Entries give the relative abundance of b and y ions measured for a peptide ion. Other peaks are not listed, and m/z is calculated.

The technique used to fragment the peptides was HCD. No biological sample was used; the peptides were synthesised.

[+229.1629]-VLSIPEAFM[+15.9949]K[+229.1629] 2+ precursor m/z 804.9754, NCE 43
<peaks>
(329.24,6699) b1
(376.28,2400) y1
(442.32,5098) b2
(523.31,200) y2
(529.35,10000) b3
(642.44,2300) b4
(670.38,100) y3
(741.42,100) y4
(868.53,400) b6
(939.57,300) b7
(967.51,200) y6
(1086.64,100) b8
</peaks>

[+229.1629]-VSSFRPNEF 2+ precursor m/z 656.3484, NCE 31
<peaks>
(166.09,610) y1
(329.24,5122) b1
(403.74,5122) b5^2
(416.27,1219) b2
(503.30,2439) b3
(506.22,3901) y4
(509.29,1586) b7^2
(573.81,5122) b8^2
(650.37,2439) b4
(806.47,1464) b5
(809.39,854) y6
(896.43,1219) y7
(983.46,10000) y8
</peaks>

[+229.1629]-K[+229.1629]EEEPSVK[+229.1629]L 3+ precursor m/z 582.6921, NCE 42
<peaks>
(132.10,300) y1
(294.22,2100) b1^2
(294.72,900) y3^2
(358.74,5298) b2^2
(386.76,900) y5^2
(423.26,9502) b3^2
(487.78,8799) b4^2
(489.36,8501) y2
(536.31,3301) b5^2
(579.82,5098) b6^2
(580.32,8198) y8^2
(587.43,2100) b1
(588.43,3601) y3
(629.36,2200) b7^2
(675.46,3899) y4
(716.47,1500) b2
(772.51,10000) y5
(845.51,2200) b3
(901.56,1300) y6
(974.56,2800) b4
(1030.60,900) y7
(1158.64,1200) b6
(1159.64,2300) y8
(1257.71,700) b7
</peaks>

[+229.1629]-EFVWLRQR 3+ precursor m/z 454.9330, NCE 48
<peaks>
(175.12,3799) y1
(286.68,200) y4^2
(303.18,1500) y2
(359.21,10000) b1
(379.72,200) y5^2
(429.26,200) y6^2
(459.28,100) y3
(502.79,200) y7^2
(506.28,5601) b2
(572.36,100) y4
(605.35,1400) b3
(791.43,100) b4
</peaks>

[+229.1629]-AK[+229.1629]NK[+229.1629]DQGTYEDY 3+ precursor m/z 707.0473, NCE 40
<peaks>
(182.08,8775) y1
(297.11,3333) y2
(301.21,2106) b1
(329.74,702) b2^2
(386.76,877) b3^2
(622.90,10000) b5^2
(658.47,702) b2
(686.93,2633) b6^2
(715.44,3160) b7^2
(765.96,2984) b8^2
(772.51,877) b3
(847.50,877) b9^2
(912.02,351) b10^2
(969.53,702) b11^2
</peaks>

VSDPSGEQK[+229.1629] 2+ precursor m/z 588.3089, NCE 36
<peaks>
(302.13,700) b3
(376.28,3601) y1
(389.22,200) y5^2
(437.75,10000) y6^2
(495.26,900) y7^2
(504.33,5400) y2
(633.38,2000) y3
(690.40,6499) y4
(777.43,5498) y5
(874.48,4199) y6
(989.51,400) y7
</peaks>

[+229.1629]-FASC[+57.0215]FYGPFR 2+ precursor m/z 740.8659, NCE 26
<peaks>
(175.12,6201) y1
(377.24,7402) b1
(419.24,1500) y3
(448.28,4600) b2
(476.26,2400) y4
(535.31,1500) b3
(639.32,1500) y5
(695.34,4800) b4
(786.39,1700) y6
(842.41,5801) b5
(946.42,1400) y7
(1005.47,7998) b6
(1033.46,5898) y8
(1062.49,8501) b7
(1104.49,10000) y9
</peaks>